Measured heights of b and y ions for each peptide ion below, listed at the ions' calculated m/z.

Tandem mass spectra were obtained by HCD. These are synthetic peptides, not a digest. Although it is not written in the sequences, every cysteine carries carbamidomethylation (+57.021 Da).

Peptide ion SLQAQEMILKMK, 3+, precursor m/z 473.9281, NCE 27
[147.113 15] [y1]
[201.123 50] [b2]
[260.170 2] [y4 2+]
[278.153 19] [y2]
[316.712 3] [y5 2+]
[329.182 9] [b3]
[382.232 5] [y6 2+]
[400.219 3] [b4]
[406.248 18] [y3]
[446.753 4] [y7 2+]
[510.783 11] [y8 2+]
[519.332 34] [y4]
[528.278 5] [b5]
[546.301 76] [y9 2+]
[610.331 100] [y10 2+]
[632.416 26] [y5]
[657.320 5] [b6]
[666.873 6] [y11 2+]
[763.457 18] [y6]
[788.361 1] [b7]
[892.499 24] [y7]
[1020.558 11] [y8]
[1091.595 4] [y9]

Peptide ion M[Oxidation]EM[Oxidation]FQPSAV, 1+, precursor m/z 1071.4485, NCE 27
[277.085 10] [b2]
[373.208 21] [y4]
[424.121 36] [b3]
[501.267 11] [y5]
[571.189 25] [b4]
[699.248 100] [b5]
[795.371 3] [y7]
[796.300 4] [b6]
[883.332 5] [b7]
[954.370 13] [b8]

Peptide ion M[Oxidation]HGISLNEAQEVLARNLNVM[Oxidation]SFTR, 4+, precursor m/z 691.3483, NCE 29
[175.119 6] [y1]
[271.623 1] [b5 2+]
[276.167 3] [y2]
[285.102 14] [b2]
[328.165 1] [b6 2+]
[342.123 7] [b3]
[378.689 7] [y6 2+]
[385.187 14] [b7 2+]
[423.235 4] [y3]
[435.711 11] [y7 2+]
[449.708 61] [b8 2+]
[455.207 25] [b4]
[485.227 19] [b9 2+]
[492.253 1] [y8 2+]
[510.267 24] [y4]
[542.239 17] [b5]
[549.256 13] [b10 2+]
[555.951 1] [b15 3+]
[593.965 1] [b16 3+]
[598.649 1] [y15 3+]
[613.777 32] [b11 2+]
[622.328 2] [y16 3+]
[627.325 14] [y10 2+]
[631.660 2] [b17 3+]
[655.323 29] [b6]
[657.302 25] [y5]
[662.843 50] [y11 2+]
[702.697 1] [b19 3+]
[703.357 3] [y18 3+]
[719.385 100] [y12 2+]
[756.371 12] [y6]
[768.919 82] [y13 2+]
[833.441 96] [y14 2+]
[870.414 14] [y7]
[890.444 12] [b16 2+]
[897.470 87] [y15 2+]
[932.989 24] [y16 2+]
[946.986 3] [b17 2+]
[969.446 26] [b9]
[983.498 1] [y8]
[997.510 6] [y17 2+]
[1004.007 8] [b18 2+]
[1053.542 1] [b19 2+]
[1054.531 3] [y18 2+]
[1097.504 7] [b10]
[1097.541 7] [y9]
[1226.547 5] [b11]

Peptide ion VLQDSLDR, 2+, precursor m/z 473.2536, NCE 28
[175.119 10] [y1]
[213.160 31] [b2]
[245.635 2] [y4 2+]
[290.146 9] [y2]
[341.218 6] [b3]
[367.177 18] [y6 2+]
[403.230 4] [y3]
[423.719 16] [y7 2+]
[456.245 2] [b4]
[490.262 17] [y4]
[605.289 44] [y5]
[733.348 100] [y6]
[846.432 16] [y7]

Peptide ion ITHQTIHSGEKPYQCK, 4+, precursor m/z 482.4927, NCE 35
[147.113 45] [y1]
[215.139 18] [b2]
[307.143 51] [y2]
[348.163 64] [y5 2+]
[352.198 28] [b3]
[411.861 26] [y10 3+]
[480.257 20] [b4]
[505.242 17] [y8 2+]
[548.758 59] [y9 2+]
[571.611 91] [y14 3+]
[581.304 24] [b5]
[598.265 51] [y4]
[605.293 75] [y15 3+]
[616.823 34] [b11 2+]
[617.288 77] [y10 2+]
[695.318 100] [y5]
[724.354 25] [y12 2+]
[788.383 27] [y13 2+]

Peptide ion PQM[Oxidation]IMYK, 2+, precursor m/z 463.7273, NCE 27
[147.113 83] [y1]
[226.119 79] [b2]
[310.176 70] [y2]
[373.154 52] [b3]
[415.201 9] [y6 2+]
[441.217 35] [y3]
[486.238 66] [b4]
[554.301 25] [y4]
[617.279 57] [b5]
[701.336 88] [y5]
[780.342 16] [b6]
[829.395 100] [y6]

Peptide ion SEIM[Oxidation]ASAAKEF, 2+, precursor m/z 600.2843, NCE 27
[166.086 26] [y1]
[217.082 96] [b2]
[295.129 9] [y2]
[330.166 43] [b3]
[423.224 38] [y3]
[435.705 18] [y8 2+]
[453.223 3] [b9 2+]
[477.201 32] [b4]
[492.247 100] [y9 2+]
[494.261 25] [y4]
[517.745 13] [b10 2+]
[548.238 15] [b5]
[565.298 27] [y5]
[635.271 6] [b6]
[652.330 60] [y6]
[706.308 8] [b7]
[723.367 93] [y7]
[777.345 13] [b8]
[870.403 90] [y8]
[905.440 4] [b9]
[983.487 30] [y9]
[1034.482 18] [b10]
[1112.529 1] [y10]

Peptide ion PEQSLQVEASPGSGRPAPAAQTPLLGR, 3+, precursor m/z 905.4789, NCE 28
[175.119 3] [y1]
[227.103 25] [b2]
[355.161 50] [b3]
[442.193 19] [b4]
[512.301 1] [y10 2+]
[555.277 18] [b5]
[555.361 2] [y5]
[596.346 2] [y12 2+]
[683.336 28] [b6]
[702.907 4] [y14 2+]
[746.423 2] [y15 2+]
[762.376 5] [b15 2+]
[774.934 3] [y16 2+]
[782.404 19] [b7]
[784.468 2] [y7]
[823.460 67] [y17 2+]
[846.421 3] [b17 2+]
[855.505 1] [y8]
[866.976 49] [y18 2+]
[902.495 56] [y19 2+]
[911.447 9] [b8]
[967.016 100] [y20 2+]
[982.484 7] [b9]
[1016.550 78] [y21 2+]
[1023.595 3] [y10]
[1069.516 7] [b10]
[1080.580 80] [y22 2+]
[1137.122 25] [y23 2+]
[1180.638 33] [y24 2+]
[1191.684 5] [y12]
[1244.667 19] [y25 2+]
[1270.659 2] [b26 2+]
[1309.188 5] [y26 2+]
[1523.745 1] [b15]

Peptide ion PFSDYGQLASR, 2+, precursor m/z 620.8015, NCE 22
[175.119 3] [y1]
[245.128 47] [b2]
[262.151 9] [y2]
[332.160 13] [b3]
[333.188 9] [y3]
[446.272 8] [y4]
[447.187 21] [b4]
[498.741 1] [y9 2+]
[572.275 7] [y10 2+]
[574.331 5] [y5]
[610.251 12] [b5]
[631.352 34] [y6]
[667.272 2] [b6]
[794.416 28] [y7]
[908.415 3] [b8]
[909.442 19] [y8]
[979.452 5] [b9]
[996.474 100] [y9]
[1066.484 1] [b10]
[1143.543 22] [y10]

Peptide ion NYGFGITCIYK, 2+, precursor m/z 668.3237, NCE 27
[147.113 5] [y1]
[278.114 55] [b2]
[310.176 8] [y2]
[335.135 32] [b3]
[423.260 3] [y3]
[482.203 3] [b4]
[501.260 3] [y8 2+]
[529.771 1] [y9 2+]
[539.225 2] [b5]
[583.291 7] [y4]
[611.302 4] [y10 2+]
[652.309 2] [b6]
[684.339 27] [y5]
[797.423 8] [y6]
[854.444 59] [y7]
[1001.512 24] [y8]
[1026.471 1] [b9]
[1058.534 100] [y9]
[1221.597 1] [y10]